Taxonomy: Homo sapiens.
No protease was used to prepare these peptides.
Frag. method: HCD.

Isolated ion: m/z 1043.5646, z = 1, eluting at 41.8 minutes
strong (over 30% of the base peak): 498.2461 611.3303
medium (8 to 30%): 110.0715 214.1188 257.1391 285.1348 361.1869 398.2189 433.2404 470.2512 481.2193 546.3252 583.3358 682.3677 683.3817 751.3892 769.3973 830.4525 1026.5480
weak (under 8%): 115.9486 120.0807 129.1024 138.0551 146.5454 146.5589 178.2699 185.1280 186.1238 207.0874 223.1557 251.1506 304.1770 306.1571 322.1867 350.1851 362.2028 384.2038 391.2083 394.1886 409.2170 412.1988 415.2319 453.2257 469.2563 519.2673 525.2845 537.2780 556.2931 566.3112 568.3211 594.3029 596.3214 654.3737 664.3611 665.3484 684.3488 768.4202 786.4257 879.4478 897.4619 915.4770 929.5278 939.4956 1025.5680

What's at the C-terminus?
Residue: lysine (K).

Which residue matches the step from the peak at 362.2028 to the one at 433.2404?
Between the peaks lies a gap of 71.0376, matching alanine (A), for which the residue mass is 71.0371.

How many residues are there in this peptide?
Number of residues: 9.

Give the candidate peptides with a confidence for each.
NVFHIASQK
Confidence: very high, 99%

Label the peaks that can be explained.
y3 (362.20) | y4 (433.24) | y5 (546.33) | y6 (683.38) | y7 (830.45) | y8 (929.53) | b2 (214.12) | b3 (361.19) | b4 (498.25) | b5 (611.33) | b6 (682.37) | b7 (769.40) | b8 (897.46) | y1-H2O (129.10) | y4-H2O (415.23) | b4-NH3 (481.22) | b5-NH3 (594.30) | b6-H2O (664.36) | b7-H2O (751.39) | b8-H2O (879.45) | a2 (186.12) | a4 (470.25) | a5 (583.34) | a6 (654.37) | int IA (185.13) | int HI-CO (223.16) | int HI (251.15) | int FH-CO (257.14) | int FH (285.13) | int HIA (322.19) | int VFH (384.20) | int FHI (398.22) | int HIAS (409.22) | int FHIA (469.26) | immonium H (110.07) | immonium F (120.08)

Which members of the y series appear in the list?
y3, y4, y5, y6, y7 and y8.